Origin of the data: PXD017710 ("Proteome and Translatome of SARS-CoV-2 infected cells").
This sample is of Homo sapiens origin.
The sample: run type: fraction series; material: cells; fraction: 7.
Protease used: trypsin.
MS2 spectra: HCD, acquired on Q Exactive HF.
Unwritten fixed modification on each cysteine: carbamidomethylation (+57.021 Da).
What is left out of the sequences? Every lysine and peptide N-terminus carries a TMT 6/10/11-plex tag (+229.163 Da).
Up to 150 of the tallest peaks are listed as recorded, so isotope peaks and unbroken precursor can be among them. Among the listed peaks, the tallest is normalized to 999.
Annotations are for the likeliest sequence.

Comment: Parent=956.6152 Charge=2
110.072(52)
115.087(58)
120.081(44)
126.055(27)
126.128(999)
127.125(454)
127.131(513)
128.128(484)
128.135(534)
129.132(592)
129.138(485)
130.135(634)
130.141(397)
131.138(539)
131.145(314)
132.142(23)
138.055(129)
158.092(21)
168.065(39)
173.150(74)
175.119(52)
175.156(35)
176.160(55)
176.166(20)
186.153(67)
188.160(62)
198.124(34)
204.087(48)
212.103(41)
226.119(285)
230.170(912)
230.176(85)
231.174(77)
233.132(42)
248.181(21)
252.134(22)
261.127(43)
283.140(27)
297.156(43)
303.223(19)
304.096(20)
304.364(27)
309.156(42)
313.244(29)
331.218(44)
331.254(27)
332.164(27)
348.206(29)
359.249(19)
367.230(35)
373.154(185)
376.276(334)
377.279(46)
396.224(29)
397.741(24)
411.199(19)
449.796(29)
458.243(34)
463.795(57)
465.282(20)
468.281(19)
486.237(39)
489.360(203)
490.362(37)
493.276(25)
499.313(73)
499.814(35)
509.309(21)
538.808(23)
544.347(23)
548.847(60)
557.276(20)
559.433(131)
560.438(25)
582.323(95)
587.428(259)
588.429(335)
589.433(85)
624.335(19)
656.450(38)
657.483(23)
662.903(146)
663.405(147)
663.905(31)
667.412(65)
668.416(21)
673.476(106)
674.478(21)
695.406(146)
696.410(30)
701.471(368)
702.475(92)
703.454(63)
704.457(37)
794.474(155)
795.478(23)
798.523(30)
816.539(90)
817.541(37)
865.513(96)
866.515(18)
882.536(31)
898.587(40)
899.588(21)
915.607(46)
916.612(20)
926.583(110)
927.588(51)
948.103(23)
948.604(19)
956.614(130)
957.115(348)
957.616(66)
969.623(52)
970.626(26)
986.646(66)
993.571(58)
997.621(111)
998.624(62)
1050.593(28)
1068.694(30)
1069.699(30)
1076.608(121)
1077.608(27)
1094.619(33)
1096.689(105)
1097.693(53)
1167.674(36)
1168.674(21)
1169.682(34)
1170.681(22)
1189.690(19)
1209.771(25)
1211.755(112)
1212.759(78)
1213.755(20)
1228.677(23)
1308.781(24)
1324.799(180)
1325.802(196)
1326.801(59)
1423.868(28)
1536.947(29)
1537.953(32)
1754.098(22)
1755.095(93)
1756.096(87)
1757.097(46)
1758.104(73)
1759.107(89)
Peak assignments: 126.13 is reporter ion | 127.13 is reporter ion | 127.13 is reporter ion | 128.13 is reporter ion | 128.14 is reporter ion | 129.13 is reporter ion | 129.14 is reporter ion | 130.14 is reporter ion | 130.14 is reporter ion | 131.14 is reporter ion | 131.15 is reporter ion | 132.14 is reporter ion isotope | 198.12 is int PQ-CO | 212.10 is int NP | 226.12 is int PQ | 230.17 is tag ion | 231.17 is tag ion isotope | 297.16 is int PQA | 359.25 is y1-NH3+ | 376.28 is y1+ | 377.28 is y1+ isotope | 396.22 is int PQAV | 411.20 is int NPQA | 449.80 is y6-NH3++ | 489.36 is y2+ | 490.36 is y2+ isotope | 499.31 is b5++ | 499.81 is b5++ isotope | 509.31 is int PQAVL | 548.85 is b6++ | 559.43 is a1+ | 560.44 is a1+ isotope | 587.43 is b1+ | 588.43 is y3+ | 589.43 is y3+ isotope | 624.34 is int PQAVLD | 662.90 is b8++ | 663.41 is y10++ | 663.91 is y10++ isotope | 673.48 is a2+ | 674.48 is a2+ isotope | 701.47 is b2+ | 702.48 is b2+ isotope | 703.45 is y4+ | 704.46 is y4+ isotope | 798.52 is b3+ | 816.54 is y5+ | 817.54 is y5+ isotope | 898.59 is y6-NH3+ | 899.59 is y6-NH3+ isotope | 915.61 is y6+ | 916.61 is y6+ isotope | 926.58 is b4+ | 927.59 is b4+ isotope | 948.10 is precursor-NH3++ | 948.60 is precursor-NH3++ isotope | 956.61 is precursor++ | 969.62 is y7-NH3+ | 970.63 is y7-NH3+ isotope | 986.65 is y7+ | 997.62 is b5+ | 998.62 is b5+ isotope | 1068.69 is a6+ | 1069.70 is a6+ isotope | 1096.69 is b6+ | 1097.69 is b6+ isotope | 1209.77 is b7+ | 1211.76 is y9+ | 1212.76 is y9+ isotope | 1213.76 is y9+ 2nd isotope | 1308.78 is y10-NH3+ | 1324.80 is b8+ | 1325.80 is y10+ | 1326.80 is y10+ isotope | 1423.87 is b9+ | 1536.95 is b10+ | 1537.95 is b10+ isotope
Sequence: KNPQAVLDVLK
Probability correct: 0.99
Modifications: only the fixed ones; Theoretical neutral mass: 1911.2126 Da; Explained intensity: 76%; Observed mass: 1911.216 Da